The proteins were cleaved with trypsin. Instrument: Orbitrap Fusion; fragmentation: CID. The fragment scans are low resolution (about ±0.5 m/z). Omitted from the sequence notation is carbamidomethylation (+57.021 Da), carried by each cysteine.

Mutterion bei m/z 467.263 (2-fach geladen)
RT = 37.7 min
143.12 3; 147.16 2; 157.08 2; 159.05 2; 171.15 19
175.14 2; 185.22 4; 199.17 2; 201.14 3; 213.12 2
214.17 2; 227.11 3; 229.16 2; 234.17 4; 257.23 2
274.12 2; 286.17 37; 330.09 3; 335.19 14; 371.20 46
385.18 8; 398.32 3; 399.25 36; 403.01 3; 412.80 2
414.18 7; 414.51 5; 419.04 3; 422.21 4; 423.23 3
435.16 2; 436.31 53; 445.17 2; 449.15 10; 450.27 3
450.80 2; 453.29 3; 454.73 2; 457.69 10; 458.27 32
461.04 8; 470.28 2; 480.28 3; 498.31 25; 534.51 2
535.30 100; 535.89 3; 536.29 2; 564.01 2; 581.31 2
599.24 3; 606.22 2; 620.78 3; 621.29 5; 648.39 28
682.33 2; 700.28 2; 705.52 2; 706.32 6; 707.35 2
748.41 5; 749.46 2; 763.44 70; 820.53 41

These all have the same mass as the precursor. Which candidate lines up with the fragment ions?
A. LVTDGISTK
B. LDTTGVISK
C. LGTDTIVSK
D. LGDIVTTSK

Answer: D
Matched b and y fragment ions: 6 for A, 7 for B, 7 for C and 14 for D.

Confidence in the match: 0.99
Peaks accounted for: 143.12 = a2, 147.16 = y1, 171.15 = b2, 234.17 = y2, 286.17 = b3, 335.19 = y3, 399.25 = b4, 436.31 = y4, 458.27 = parent-H2O++, 470.28 = a5, 480.28 = b5-H2O, 498.31 = b5, 535.30 = y5, 581.31 = b6-H2O, 648.39 = y6, 682.33 = b7-H2O, 763.44 = y7, 820.53 = y8